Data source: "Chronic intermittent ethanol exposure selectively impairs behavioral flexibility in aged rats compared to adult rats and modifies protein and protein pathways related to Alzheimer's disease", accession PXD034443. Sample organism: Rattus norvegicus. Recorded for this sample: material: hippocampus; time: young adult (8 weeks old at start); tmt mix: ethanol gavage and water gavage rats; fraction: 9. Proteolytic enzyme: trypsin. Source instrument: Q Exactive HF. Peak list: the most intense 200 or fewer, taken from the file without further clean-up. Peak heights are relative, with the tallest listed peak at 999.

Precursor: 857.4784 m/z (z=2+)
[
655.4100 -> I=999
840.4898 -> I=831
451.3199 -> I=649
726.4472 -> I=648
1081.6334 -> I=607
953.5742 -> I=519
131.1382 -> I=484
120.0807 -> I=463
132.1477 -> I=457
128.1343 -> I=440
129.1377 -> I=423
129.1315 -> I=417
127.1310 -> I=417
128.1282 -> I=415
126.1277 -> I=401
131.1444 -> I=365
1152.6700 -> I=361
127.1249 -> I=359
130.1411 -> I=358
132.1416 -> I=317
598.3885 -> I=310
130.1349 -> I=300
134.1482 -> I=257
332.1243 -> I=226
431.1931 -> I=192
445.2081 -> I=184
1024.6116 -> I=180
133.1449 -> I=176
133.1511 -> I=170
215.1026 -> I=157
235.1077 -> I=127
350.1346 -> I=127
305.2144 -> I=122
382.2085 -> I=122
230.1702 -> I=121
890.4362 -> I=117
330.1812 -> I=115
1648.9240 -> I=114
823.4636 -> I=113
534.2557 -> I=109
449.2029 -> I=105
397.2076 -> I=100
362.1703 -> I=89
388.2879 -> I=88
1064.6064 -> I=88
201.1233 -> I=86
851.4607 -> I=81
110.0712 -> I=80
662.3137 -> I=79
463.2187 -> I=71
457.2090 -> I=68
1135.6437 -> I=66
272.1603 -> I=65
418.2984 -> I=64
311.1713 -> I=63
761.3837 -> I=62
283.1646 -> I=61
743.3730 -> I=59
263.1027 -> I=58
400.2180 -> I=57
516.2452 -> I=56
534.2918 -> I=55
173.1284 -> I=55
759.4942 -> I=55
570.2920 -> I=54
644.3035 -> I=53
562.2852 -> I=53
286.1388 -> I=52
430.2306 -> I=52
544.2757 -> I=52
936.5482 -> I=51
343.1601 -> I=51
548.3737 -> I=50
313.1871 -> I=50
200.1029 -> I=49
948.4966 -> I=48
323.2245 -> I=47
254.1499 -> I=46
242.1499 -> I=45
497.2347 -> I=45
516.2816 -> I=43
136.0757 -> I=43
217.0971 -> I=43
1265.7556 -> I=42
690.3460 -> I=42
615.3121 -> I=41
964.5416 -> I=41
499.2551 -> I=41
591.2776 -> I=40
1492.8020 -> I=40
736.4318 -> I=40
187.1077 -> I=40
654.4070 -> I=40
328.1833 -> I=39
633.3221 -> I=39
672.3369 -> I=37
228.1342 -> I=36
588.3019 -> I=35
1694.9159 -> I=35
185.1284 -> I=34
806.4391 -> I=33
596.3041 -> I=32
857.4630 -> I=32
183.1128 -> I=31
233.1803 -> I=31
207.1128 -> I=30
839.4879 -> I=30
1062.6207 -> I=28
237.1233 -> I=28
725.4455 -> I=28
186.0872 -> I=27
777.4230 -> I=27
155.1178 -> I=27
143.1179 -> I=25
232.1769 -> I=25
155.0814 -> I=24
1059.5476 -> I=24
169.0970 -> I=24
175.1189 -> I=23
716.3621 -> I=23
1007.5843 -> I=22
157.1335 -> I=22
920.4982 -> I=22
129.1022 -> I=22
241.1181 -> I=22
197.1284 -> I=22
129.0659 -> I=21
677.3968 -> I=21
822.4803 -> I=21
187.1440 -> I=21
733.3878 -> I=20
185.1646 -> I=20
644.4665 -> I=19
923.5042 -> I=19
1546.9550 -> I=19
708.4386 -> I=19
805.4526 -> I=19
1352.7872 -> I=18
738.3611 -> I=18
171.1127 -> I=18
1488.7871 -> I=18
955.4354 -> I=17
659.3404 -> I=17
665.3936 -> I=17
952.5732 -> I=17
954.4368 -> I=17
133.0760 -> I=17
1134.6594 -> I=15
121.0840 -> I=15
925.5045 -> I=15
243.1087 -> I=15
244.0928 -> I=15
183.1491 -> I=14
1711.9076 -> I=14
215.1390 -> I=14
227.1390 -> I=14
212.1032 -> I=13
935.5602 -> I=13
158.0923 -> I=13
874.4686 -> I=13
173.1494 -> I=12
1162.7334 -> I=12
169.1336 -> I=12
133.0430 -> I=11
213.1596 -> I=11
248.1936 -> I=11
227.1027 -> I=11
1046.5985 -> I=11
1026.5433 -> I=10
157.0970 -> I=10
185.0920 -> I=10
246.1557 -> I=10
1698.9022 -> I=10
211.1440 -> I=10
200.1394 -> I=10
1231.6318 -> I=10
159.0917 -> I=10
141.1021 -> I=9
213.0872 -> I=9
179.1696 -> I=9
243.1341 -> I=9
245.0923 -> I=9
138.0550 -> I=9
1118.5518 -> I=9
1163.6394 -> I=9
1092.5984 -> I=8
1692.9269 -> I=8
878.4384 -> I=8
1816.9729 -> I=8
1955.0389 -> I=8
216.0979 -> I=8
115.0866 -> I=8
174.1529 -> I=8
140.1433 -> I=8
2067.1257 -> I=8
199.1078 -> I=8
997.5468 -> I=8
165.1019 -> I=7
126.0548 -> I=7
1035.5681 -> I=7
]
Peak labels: y1 451.3199; y2 598.3885; y3 655.4100; y4 726.4472; y5 840.4898; y6 953.5742; y7 1024.6116; y8 1081.6334; y9 1152.6700; y10 1265.7556; y11 1352.7872; b2 215.1026; b3 362.1703; b4 449.2029; b5 562.2852; b6 633.3221; b7 690.3460; b8 761.3837; b9 874.4686; b11 1059.5476; y4-H2O 708.4386; y5-NH3 823.4636; y6-NH3 936.5482; y7-NH3 1007.5843; y8-NH3 1064.6064; y9-NH3 1135.6437; b4-H2O 431.1931; b5-H2O 544.2757; b6-H2O 615.3121; b7-H2O 672.3369; b8-H2O 743.3730; a2 187.1077; a5 534.2918; a8 733.3878; int. AG 129.0659; int. LA-CO 157.1335; int. NA-CO 158.0923; int. SL-CO 173.1284; int. SL-H2O 183.1128; int. LA 185.1284; int. NA 186.0872; int. AGA 200.1029; int. LN-CO 200.1394; int. SL 201.1233; int. FS-CO 207.1128; int. FS-H2O 217.0971; int. LN 228.1342; int. FS 235.1077; int. LAG 242.1499; int. NAG 243.1087; int. SLA-H2O 254.1499; int. DF 263.1027; int. SLA 272.1603; int. LAGA 313.1871; int. DFS-H2O 332.1243; int. DFS 350.1346; int. DFSL 463.2187; Imm-F 120.0807; intact tag 305.2144; reporter ion 126.1277; reporter ion 127.1249; reporter ion 127.1310; reporter ion 128.1282; reporter ion 128.1343; reporter ion 129.1315; reporter ion 129.1377; reporter ion 130.1349; reporter ion 130.1411; reporter ion 131.1382; reporter ion 131.1444; reporter ion 132.1416; reporter ion 132.1477; reporter ion 133.1449; reporter ion 133.1511; reporter ion 134.1482; Imm-F iso1 121.0840
Peptide matches:
* VDFSLAGALNAGFK[+304.2071] - 99%
Modifications: a TMTpro tag on K14
Precursor error: +0.0 ppm
Share of listed intensity explained: 78%
Bonds covered: 12 of 13
Protein match: Glial fibrillary acidic protein (Gfap, P47819)
Protein positions: 48-61
Organism: Rattus norvegicus
Neutral mass: 1712.942 Da
Order not fixed by the main ion series: V1-D2